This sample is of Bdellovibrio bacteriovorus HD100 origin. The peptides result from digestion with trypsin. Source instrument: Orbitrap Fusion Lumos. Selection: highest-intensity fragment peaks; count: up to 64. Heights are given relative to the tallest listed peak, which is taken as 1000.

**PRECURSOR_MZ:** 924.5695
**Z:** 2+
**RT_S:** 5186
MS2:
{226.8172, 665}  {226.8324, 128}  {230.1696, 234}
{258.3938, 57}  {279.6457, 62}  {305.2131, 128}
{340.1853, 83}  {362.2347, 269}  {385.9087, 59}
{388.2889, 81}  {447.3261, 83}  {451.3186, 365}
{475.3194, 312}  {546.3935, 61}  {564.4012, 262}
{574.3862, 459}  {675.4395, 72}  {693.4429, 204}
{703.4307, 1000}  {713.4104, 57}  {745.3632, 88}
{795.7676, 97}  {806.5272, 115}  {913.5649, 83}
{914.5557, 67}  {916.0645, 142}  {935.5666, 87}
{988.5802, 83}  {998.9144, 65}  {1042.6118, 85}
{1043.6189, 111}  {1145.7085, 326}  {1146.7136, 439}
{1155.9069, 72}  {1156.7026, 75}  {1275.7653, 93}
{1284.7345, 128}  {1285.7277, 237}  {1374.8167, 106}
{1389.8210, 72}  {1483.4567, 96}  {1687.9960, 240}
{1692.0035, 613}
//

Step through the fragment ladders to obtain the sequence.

Precursor m/z 924.5695 at 2+ works out to 1847.124 Da neutral mass.

Series: y; read from: C-terminus; start: water plus a proton (19.018):
y1 451.3186: +432.3008 = K(+304.21)
y2 564.4012: +113.0826 = L/I
y3 693.4429: +129.0417 = E
y4 806.5272: +113.0843 = L/I
y5 935.5666: +129.0394 = E
y7 1145.7085: +210.1419 = a gap (could be L/I + P, in either order)
What remains between the final y ion and the whole peptide (MH+)? 702.42 = an open gap

b fragments, read from the N-terminus, starting with one proton (1.007):
b1 362.2347: +361.2274 = G with the terminal +304.21
b2 475.3194: +113.0847 = L/I
b3 574.3862: +99.0668 = V
b4 703.4307: +129.0445 = E
b6 913.5649: +210.1342 = a gap (could be L/I + P, in either order)
b7 1042.6118: +129.0469 = E
b9 1284.7345: +242.1227 = a gap (could be E + L/I, in either order)
Going from the last b ion to the whole peptide (MH+ minus water): 545.39 = a gap (could be K(+304.21) + L/I, in either order)

These singly charged ions give only part of the sequence: [+304.2071]-GLVE[gap 210.1342]ELELK[+304.2071]. L = Leu or Ile.

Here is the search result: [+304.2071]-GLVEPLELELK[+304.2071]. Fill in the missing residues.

- PL: calculated 210.137, observed 210.1342
Its calculated mass is 1847.126 Da, and the precursor gives 1847.124.

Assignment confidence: almost certain, 99%
Matched peaks: 703.4307 b4+, 574.3862 b3+, 1146.7136 y7+ iso1, 451.3186 y1+, 1145.7085 y7+, 475.3194 b2+, 362.2347 b1+, 564.4012 y2+, 693.4429 y3+, 916.0645 prec-NH3++, 305.2131 tag ion, 1284.7345 b9+, 806.5272 y4+, 1043.6189 b7+ iso1, 935.5666 y5+, 1042.6118 b7+, 340.1853 internal EPL, 447.3261 a2+, 913.5649 b6+, 675.4395 y3-H2O+, 546.3935 a3+